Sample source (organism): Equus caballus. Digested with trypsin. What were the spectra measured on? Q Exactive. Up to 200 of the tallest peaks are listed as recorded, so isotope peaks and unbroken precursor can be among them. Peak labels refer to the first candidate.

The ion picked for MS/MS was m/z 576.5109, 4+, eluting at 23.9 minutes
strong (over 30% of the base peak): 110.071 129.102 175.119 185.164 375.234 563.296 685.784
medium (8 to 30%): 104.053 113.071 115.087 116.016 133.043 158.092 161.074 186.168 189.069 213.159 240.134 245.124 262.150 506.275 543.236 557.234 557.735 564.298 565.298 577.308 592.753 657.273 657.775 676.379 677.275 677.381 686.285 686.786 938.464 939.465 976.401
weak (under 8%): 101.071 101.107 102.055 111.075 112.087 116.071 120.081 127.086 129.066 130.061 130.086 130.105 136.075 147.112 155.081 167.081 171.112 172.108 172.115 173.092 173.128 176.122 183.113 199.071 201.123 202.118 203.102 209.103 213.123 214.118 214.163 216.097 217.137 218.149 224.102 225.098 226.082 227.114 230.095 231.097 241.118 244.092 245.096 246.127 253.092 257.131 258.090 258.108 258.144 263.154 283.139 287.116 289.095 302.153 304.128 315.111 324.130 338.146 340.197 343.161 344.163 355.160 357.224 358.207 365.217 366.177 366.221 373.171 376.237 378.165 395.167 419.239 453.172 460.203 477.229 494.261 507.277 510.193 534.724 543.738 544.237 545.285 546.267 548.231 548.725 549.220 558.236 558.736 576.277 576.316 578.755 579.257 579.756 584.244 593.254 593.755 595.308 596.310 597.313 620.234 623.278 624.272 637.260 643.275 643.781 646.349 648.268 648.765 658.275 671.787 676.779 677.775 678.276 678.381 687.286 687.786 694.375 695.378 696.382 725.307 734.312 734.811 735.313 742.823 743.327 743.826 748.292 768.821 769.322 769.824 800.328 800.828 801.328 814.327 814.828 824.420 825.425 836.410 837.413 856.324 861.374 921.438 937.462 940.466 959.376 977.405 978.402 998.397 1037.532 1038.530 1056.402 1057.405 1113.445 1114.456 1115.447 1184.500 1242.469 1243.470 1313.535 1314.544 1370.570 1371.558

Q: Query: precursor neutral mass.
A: 2302.014 Da = 4 × (m/z − 1.00728).

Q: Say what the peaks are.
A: 175.119: y1, 262.150: y2, 375.234: y3, 506.275: y4, 563.296: y5, 676.379: y6, 836.410: y7, 258.144: b2, 373.171: b3, 460.203: b4, 620.234: b5, 748.292: b6, 861.374: b7, 976.401: b8, 557.234: b9++, 1184.500: b10, 592.753: b10++, 1313.535: b11, 657.273: b11++, 1370.570: b12, 685.784: b12++, 734.312: b13++, 814.327: b14++, 158.092: y1-NH3, 245.124: y2-NH3, 357.224: y3-H2O, 358.207: y3-NH3, 545.285: y5-H2O, 546.267: y5-NH3, 240.134: b2-H2O, 241.118: b2-NH3, 355.160: b3-H2O, 959.376: b8-NH3, 548.231: b9-H2O++, 548.725: b9-NH3++, 584.244: b10-NH3++, 648.268: b11-H2O++, 648.765: b11-NH3++, 676.779: b12-H2O++, 677.275: b12-NH3++, 725.307: b13-H2O++, 101.107: a1, 127.086: internal-GP-CO, 155.081: internal-GP, 161.074: internal-GM-CO, 171.112: internal-LG, 173.128: internal-IS-CO, 183.113: internal-IS-H2O, 189.069: internal-GM, 201.123: internal-IS, 209.103: internal-HA, 225.098: internal-DH-CO, 230.095: internal-PC(cam)-CO, 253.092: internal-DH, 258.090: internal-PC(cam), 258.108: internal-AEG, 289.095: internal-C(cam)Q, 302.153: internal-LGM, 315.111: internal-GPC(cam), 324.130: internal-DHA, 338.146: internal-HAE, 366.177: internal-LDH, 395.167: internal-HAEG, 453.172: internal-DHAE, 101.071: imm Q, 102.055: imm E, 104.053: imm M, 110.071: imm H, 112.087: imm R-NH3, 133.043: imm C(cam), 111.075: imm H isotope, 176.122: y1 isotope, 246.127: y2-NH3 isotope, 263.154: y2 isotope, 376.237: y3 isotope, 507.277: y4 isotope, 557.735: b9++ isotope, 558.236: b9++ 2nd isotope, 558.736: b9++ 3rd isotope, 564.298: y5 isotope, 565.298: y5 2nd isotope, 593.254: b10++ isotope, 593.755: b10++ 2nd isotope, 657.775: b11++ isotope, 658.275: b11++ 2nd isotope, 677.381: y6 isotope, 677.775: b12-NH3++ isotope, 678.276: b12-NH3++ 2nd isotope, 678.381: y6 2nd isotope, 686.285: b12++ isotope, 686.786: b12++ 2nd isotope, 687.286: b12++ 3rd isotope, 734.811: b13++ isotope, 735.313: b13++ 2nd isotope, 814.828: b14++ isotope, 837.413: y7 isotope, 977.405: b8 isotope, 978.402: b8 2nd isotope, 1314.544: b11 isotope

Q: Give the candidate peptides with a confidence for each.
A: KEDSC(cam)QLDHAEGPC(cam)LGMISR, probability 0.99

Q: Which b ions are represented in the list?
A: b2, b3, b4, b5, b6, b7, b8, b9, b10, b11, b12, b13 and b14.

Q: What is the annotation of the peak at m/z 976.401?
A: The peak at m/z 976.401 is b8: the first 8 residues (KEDSCQLD), charge 1+.